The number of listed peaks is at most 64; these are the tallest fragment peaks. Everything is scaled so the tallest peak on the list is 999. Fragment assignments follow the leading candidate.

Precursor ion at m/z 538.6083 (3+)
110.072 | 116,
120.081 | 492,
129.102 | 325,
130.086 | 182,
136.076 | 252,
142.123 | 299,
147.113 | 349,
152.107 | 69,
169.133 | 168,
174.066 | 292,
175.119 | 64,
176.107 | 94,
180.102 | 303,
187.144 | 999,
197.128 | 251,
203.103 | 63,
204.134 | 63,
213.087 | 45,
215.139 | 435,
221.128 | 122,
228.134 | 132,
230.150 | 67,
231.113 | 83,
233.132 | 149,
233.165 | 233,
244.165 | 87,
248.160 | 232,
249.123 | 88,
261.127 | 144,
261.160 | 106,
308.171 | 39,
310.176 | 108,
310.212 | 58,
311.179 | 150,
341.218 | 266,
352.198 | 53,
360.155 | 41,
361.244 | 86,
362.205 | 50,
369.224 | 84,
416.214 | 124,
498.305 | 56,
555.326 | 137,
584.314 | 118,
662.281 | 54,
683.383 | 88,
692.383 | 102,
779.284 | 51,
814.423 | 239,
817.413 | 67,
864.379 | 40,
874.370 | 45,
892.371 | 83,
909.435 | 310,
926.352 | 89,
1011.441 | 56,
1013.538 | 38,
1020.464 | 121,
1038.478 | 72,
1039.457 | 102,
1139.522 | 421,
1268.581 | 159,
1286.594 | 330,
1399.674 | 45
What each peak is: 147.113 -> y1 +K | 248.160 -> y2 +T | 361.244 -> y3 +L | 498.305 -> y4 +H | 555.326 -> y5 +G | 692.383 -> y6 +H | 909.435 -> y8 +GC[Carbamidomethyl] | 1038.478 -> y9 +E | 1139.522 -> y10 +T | 1286.594 -> y11 +F | 1399.674 -> y12 +I | 215.139 -> b2 +IT | 129.102 -> y1-H2O | 130.086 -> y1-NH3 | 230.150 -> y2-H2O | 1020.464 -> y9-H2O | 1268.581 -> y11-H2O | 197.128 -> b2-H2O | 310.212 -> b3-H2O | 187.144 -> a2 | 221.128 -> internal FT-CO | 231.113 -> internal FT-H2O | 233.165 -> internal IF-CO | 249.123 -> internal FT | 261.160 -> internal IF | 308.171 -> internal GHL | 352.198 -> internal HLT | 362.205 -> internal TIF | 110.072 -> immonium H | 120.081 -> immonium F
What it could be:
1. ITIFTEGC[Carbamidomethyl]HGHLTK [low, 50%]
2. ITLFTEGC[Carbamidomethyl]HGHLTK [low, 50%]
The I/L forms fit the peaks equally well.

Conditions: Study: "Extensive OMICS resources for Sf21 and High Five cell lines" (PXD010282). Organisms in this study: Spodoptera frugiperda and Trichoplusia ni. Sample details: strain: Sf21; material: cells; extract: tryptic peptides, high pH reversed-phase prefractionated; method: MaxQuant Andromeda peak list, HCD FTMS. Proteolysis: trypsin. The peak lists were processed by MaxQuant, which moves fragments of known charge to their 1+ m/z.